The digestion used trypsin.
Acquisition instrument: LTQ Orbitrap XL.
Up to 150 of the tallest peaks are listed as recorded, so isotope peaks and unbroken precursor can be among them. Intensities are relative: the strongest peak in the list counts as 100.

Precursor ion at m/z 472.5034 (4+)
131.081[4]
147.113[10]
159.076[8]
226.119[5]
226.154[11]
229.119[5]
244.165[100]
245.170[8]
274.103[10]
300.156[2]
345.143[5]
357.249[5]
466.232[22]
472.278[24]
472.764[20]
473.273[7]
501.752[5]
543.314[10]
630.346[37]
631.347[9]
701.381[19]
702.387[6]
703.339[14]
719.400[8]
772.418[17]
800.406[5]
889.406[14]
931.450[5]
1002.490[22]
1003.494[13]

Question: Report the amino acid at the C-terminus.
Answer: Residue: lysine (K).

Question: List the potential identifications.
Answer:
  MNKSELIDAIAASADIPK (confidence 99%)

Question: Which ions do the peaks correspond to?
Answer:
| m/z | ion |
|---|---|
| 131.08 | int(AS-CO) |
| 147.11 | y_1 |
| 159.08 | int(AS) |
| 226.15 | y_2-H2O |
| 229.12 | int(ID) |
| 244.17 | y_2 |
| 245.17 | y_2 13C |
| 274.10 | int(SAD) |
| 300.16 | int(IDA) |
| 357.25 | y_3 |
| 466.23 | b_8^2+ |
| 501.75 | b_9^2+ |
| 543.31 | y_5 |
| 630.35 | y_6 |
| 631.35 | y_6 13C |
| 701.38 | y_7 |
| 702.39 | y_7 13C |
| 703.34 | b_6 |
| 772.42 | y_8 |
| 931.45 | b_8 |
| 1002.49 | b_9 |
| 1003.49 | b_9 13C |

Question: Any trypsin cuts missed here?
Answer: The missed-cleavage count is 1, with no cut after K3.

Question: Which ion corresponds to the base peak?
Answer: Assignment for m/z 244.165: y_2, i.e. the last 2 residues (PK), charge 1+.

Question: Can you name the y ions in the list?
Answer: y1, y2, y3, y5, y6, y7 and y8.